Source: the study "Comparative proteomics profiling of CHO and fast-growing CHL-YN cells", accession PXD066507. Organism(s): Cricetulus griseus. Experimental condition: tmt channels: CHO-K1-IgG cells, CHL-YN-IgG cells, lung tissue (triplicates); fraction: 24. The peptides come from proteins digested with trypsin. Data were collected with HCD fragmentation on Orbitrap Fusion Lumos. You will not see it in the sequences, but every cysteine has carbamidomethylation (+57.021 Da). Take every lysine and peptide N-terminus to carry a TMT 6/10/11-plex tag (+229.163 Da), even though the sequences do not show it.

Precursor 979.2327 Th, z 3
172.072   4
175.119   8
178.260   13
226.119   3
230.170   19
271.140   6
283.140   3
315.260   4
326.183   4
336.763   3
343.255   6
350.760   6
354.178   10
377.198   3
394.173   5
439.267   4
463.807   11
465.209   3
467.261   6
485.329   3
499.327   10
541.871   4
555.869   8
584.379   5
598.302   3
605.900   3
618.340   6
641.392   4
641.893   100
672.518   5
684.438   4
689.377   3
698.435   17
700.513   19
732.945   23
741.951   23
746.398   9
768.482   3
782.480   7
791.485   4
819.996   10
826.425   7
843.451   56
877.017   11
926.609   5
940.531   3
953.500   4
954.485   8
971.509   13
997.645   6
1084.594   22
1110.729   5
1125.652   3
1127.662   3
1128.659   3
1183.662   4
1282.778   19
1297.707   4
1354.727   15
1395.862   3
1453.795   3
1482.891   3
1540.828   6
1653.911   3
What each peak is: y1 (175.119); y3 (377.198); y6 (618.340); y7 (689.377); y8 (746.398); y9 (843.451); y10 (971.509); y11 (1084.594); y12 (1183.662); y13 (1297.707); y14 (1354.727); y15 (1453.795); y16 (1540.828); y17 (1653.911); b1 (343.255); b2 (700.513); b2++ (350.760); b4 (926.609); b4++ (463.807); b5 (997.645); b5++ (499.327); b6 (1110.729); b6++ (555.869); b7++ (584.379); b8 (1282.778); b8++ (641.893); b9 (1395.862); b9++ (698.435); b10 (1482.891); b10++ (741.951); b11++ (791.485); b12++ (819.996); b13++ (877.017); y9-NH3 (826.425); y10-NH3 (954.485); b10-H2O++ (732.945); b11-H2O++ (782.480); a1 (315.260); a2 (672.518); internal GN (172.072); internal QP (226.119); internal VGN (271.140); internal QPG (283.140); internal QPGA (354.178); internal PGAGAI (467.261); intact tag (230.170)
Match: LKPEALGDISVGNVLQPGAGAIMAR, 99%
Molecular formula: C124[13C]8H225N33[15N]2O37S
Theoretical neutral mass: 2934.6730 Da
Mass error: +1.1 ppm
Precursor neutral mass: 2934.676 Da
Order not shown by the fragments: P3-E4, G20-I22, M23-A24